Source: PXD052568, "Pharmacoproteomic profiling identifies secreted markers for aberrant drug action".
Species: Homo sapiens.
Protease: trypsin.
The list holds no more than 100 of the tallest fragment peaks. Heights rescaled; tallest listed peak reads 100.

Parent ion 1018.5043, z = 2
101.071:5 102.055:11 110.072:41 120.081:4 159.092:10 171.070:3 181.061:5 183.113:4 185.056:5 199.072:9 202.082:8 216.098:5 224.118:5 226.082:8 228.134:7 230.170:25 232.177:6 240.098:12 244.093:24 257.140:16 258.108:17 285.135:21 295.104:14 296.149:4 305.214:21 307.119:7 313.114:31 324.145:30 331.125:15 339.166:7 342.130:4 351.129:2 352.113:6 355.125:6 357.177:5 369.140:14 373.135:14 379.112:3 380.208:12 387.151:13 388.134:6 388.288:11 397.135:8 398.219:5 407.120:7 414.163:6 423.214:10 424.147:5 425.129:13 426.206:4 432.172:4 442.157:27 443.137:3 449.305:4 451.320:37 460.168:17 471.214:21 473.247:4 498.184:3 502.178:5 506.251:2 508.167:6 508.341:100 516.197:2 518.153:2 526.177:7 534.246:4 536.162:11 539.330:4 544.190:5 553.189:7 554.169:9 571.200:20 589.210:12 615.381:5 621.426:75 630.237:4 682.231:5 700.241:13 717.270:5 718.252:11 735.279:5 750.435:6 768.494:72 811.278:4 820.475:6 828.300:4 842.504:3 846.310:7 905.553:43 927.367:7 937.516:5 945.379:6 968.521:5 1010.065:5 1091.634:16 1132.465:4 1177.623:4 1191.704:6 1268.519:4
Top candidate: ESNEEEQVWHFLGK[+304.2071], probability 0.99
Intensity explained: 75%; Bond coverage: 11 of 13; Protein: Inorganic pyrophosphatase 2, mitochondrial (PPA2, Q9H2U2); Precursor neutral mass: 2034.994 Da; Stretches of unproven order: E1-N3
Assigned peaks: [(508.341, "y2"), (621.426, "y3"), (768.494, "y4"), (905.553, "y5"), (110.072, "imm H"), (451.320, "y1"), (313.114, "b3-H2O"), (324.145, "internal WH"), (442.157, "b4-H2O"), (244.093, "internal NE"), (285.135, "internal HF"), (471.214, "internal WHF"), (305.214, "whole tag"), (571.200, "b5-H2O"), (460.168, "b4"), (258.108, "internal EQ"), (1091.634, "y6"), (257.140, "internal HF-CO"), (331.125, "b3"), (369.140, "internal EEQ-H2O"), (373.135, "internal NEE"), (700.241, "b6-H2O"), (387.151, "internal EEQ"), (589.210, "b5"), (240.098, "internal EQ-H2O"), (718.252, "b6"), (102.055, "a1"), (159.092, "imm W"), (423.214, "internal VWH"), (199.072, "b2-H2O"), (202.082, "internal SN"), (226.082, "internal NE-H2O"), (228.134, "internal QV"), (846.310, "b7"), (339.166, "internal EQV-H2O"), (927.367, "b8-H2O"), (388.134, "internal EEE"), (355.125, "internal NEE-H2O"), (945.379, "b8"), (502.178, "internal NEEE"), (398.219, "internal HFL"), (357.177, "internal EQV"), (101.071, "imm Q"), (216.098, "internal NE-CO"), (1268.519, "b10"), (828.300, "b7-H2O"), (432.172, "a4"), (120.081, "imm F"), (296.149, "internal WH-CO"), (443.137, "b4-NH3"), (516.197, "internal EEEQ")]